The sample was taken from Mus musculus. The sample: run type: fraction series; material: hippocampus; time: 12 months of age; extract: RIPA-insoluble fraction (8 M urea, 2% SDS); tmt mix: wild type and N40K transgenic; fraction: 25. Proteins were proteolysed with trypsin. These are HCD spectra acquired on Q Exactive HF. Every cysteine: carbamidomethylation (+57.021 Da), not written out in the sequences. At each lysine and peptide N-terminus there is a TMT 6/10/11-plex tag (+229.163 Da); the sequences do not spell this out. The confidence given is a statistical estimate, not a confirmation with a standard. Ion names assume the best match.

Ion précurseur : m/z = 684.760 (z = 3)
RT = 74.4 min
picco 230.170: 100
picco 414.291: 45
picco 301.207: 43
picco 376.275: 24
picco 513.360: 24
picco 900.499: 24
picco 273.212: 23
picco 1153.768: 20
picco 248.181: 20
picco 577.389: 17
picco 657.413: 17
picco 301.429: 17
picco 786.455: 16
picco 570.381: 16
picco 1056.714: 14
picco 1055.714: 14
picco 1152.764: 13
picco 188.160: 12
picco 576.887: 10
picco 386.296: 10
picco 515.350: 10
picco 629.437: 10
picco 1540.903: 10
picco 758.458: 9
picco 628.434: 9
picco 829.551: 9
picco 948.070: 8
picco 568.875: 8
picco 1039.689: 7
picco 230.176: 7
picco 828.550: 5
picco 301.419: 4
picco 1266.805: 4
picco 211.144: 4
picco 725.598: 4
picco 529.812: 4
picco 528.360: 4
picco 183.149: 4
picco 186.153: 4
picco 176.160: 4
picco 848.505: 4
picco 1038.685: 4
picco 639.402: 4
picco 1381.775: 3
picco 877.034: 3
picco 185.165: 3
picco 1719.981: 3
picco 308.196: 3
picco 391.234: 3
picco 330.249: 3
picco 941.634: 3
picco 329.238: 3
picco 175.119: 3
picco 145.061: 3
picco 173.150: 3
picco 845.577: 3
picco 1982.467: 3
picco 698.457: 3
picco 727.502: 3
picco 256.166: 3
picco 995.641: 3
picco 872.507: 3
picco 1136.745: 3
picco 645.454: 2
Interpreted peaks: 145.061 = int(GS), 183.149 = int(PL-CO), 211.144 = int(PL), 230.170 = cleaved tag, 273.212 = a1, 301.207 = b1, 308.196 = int(PPL), 376.275 = y1, 386.296 = a2, 414.291 = b2, 513.360 = b3, 515.350 = y2-NH3, 528.360 = y7++, 570.381 = b4, 576.887 = y8++, 628.434 = y3-NH3, 639.402 = b5-H2O, 657.413 = b5, 727.502 = y4-NH3, 758.458 = a6, 786.455 = b6, 828.550 = y5-NH3, 845.577 = y5, 872.507 = a7, 900.499 = b7, 941.634 = y6-NH3, 1038.685 = y7-NH3, 1055.714 = y7, 1056.714 = y7 isotope, 1152.764 = y8, 1266.805 = y9
Match: ALVGSENPPLTVIRK
Probability correct: 99%
Modified residues: only the fixed ones; Calculated mass: 2051.2509 Da; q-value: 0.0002; Protein match: Ras GTPase-activating-like protein IQGAP2 (Iqgap2, Q3UQ44); Protein positions: 772-786